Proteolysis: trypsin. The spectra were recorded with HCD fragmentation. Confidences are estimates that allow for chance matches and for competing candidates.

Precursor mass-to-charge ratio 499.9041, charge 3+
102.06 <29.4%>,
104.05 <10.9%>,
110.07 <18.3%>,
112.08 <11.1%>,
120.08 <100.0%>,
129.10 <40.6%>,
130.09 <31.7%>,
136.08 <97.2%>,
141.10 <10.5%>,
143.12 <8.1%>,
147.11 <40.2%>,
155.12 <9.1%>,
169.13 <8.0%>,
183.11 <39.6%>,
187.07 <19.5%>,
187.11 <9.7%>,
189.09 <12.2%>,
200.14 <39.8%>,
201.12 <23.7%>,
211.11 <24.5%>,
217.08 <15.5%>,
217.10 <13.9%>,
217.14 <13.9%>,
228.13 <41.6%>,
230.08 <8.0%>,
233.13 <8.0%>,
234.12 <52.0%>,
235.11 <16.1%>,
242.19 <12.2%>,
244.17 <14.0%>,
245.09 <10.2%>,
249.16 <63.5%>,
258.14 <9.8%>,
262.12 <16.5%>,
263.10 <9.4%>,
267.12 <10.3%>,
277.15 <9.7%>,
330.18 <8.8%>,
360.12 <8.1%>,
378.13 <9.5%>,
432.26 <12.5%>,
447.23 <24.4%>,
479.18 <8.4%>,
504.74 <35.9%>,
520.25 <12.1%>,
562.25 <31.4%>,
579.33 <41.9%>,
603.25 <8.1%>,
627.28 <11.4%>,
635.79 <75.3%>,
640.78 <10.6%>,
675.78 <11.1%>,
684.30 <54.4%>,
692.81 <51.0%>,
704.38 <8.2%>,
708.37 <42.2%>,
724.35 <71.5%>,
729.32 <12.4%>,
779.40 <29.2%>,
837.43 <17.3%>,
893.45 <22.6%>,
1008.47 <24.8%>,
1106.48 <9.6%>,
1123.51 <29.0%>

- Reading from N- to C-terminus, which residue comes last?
  K, that is, lysine.

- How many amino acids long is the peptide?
  The peptide is 12 residues long.

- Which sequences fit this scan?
  * INFDDNAEFRQ[Deamidated]K: 0.99

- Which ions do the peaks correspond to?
  120.08: immonium F
635.79: y_10^2
684.30: y_11-NH3^2
234.12: NF-CO internal
692.81: y_11^2
708.37: y_5
579.33: y_4
228.13: b_2
129.10: y_1-H2O
147.11: y_1
200.14: a_2
504.74: y_8^2
130.09: y_1-NH3
562.25: y_9^2
102.06: immonium E
779.40: y_6
1123.51: y_9
1008.47: y_8
211.11: b_2-NH3
447.23: y_7^2
893.45: y_7
262.12: NF internal
235.11: FD-CO internal
432.26: y_3
627.28: y_10-NH3^2
258.14: y_2-H2O
1106.48: y_9-NH3
378.13: FDD internal
263.10: FD internal
230.08: DN internal